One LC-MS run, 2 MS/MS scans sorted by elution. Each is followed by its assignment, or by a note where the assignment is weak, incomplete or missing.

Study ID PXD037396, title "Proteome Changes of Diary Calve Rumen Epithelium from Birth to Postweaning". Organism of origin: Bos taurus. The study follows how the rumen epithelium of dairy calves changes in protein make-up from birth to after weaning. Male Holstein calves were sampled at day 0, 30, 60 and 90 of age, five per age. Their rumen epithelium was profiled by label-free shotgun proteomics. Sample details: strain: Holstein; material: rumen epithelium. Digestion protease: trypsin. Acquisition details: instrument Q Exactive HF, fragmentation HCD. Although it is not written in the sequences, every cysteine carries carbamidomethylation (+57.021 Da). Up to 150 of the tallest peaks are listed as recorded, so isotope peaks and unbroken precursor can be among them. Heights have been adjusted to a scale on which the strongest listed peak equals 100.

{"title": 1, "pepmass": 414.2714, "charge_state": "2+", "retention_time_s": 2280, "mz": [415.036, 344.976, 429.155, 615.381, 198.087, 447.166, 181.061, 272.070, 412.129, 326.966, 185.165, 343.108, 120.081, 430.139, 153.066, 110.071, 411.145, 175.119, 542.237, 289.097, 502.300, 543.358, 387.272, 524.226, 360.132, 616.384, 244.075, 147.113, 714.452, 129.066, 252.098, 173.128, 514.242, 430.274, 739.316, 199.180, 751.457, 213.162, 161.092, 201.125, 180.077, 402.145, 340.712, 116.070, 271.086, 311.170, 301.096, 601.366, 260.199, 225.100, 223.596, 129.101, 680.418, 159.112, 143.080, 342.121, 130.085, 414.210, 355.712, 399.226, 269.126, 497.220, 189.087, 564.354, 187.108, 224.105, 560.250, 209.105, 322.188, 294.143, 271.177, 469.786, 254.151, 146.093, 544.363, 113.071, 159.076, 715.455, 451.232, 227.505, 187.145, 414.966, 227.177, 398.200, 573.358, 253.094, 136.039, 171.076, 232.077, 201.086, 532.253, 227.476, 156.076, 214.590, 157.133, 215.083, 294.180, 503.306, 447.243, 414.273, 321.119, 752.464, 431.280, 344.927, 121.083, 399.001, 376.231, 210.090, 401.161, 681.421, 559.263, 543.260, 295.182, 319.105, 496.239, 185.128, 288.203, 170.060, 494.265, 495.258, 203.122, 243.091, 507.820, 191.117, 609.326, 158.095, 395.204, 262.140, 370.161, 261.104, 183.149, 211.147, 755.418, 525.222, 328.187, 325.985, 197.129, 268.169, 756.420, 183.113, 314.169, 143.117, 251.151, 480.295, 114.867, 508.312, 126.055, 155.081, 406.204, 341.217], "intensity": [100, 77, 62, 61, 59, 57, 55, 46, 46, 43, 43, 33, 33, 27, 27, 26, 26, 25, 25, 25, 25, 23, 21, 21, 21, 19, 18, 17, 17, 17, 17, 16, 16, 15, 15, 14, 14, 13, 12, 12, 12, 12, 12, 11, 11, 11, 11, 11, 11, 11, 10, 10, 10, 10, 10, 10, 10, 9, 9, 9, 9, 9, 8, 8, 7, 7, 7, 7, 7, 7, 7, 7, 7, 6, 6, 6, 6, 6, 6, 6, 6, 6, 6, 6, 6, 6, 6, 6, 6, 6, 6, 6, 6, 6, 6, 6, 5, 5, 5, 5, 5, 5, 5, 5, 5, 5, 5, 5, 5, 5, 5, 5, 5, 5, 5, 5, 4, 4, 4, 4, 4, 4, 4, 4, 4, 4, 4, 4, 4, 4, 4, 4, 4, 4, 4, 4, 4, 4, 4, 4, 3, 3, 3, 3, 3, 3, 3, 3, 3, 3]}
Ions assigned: 175.119 -> y1 +R, 288.203 -> y2 +I, 387.272 -> y3 +V, 502.300 -> y4 +D, 601.366 -> y5 +V, 714.452 -> y6 +I, 227.177 -> b2 +LI, 158.095 -> y1-NH3, 271.177 -> y2-NH3, 199.180 -> a2, 414.273 -> parent++, 503.306 -> y4 isotope, 715.455 -> y6 isotope
Proposed peptide: LIVDVIR, outside chance, 35% / LVIDVIR, outside chance, 30% / IVIDLVR, outside chance, 5% / another sequence or form, outside chance, 30%
The fragments do not clearly separate these candidates.
Further peaks fit a co-eluting peptide: STISVAHLLAAR, charge 3, m/z 413.58; its peaks: 189.087 -> b2, 430.274 -> y4, 543.358 -> y5, 680.418 -> y6, 751.457 -> y7

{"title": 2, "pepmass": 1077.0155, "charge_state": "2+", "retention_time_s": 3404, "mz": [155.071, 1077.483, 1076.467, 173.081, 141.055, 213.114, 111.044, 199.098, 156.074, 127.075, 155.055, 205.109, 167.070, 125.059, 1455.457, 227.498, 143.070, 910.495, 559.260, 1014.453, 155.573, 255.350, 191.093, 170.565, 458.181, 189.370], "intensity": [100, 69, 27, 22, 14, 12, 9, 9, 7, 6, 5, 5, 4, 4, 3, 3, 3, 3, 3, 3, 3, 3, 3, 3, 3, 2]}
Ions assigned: nothing assigned
Proposed peptide: none found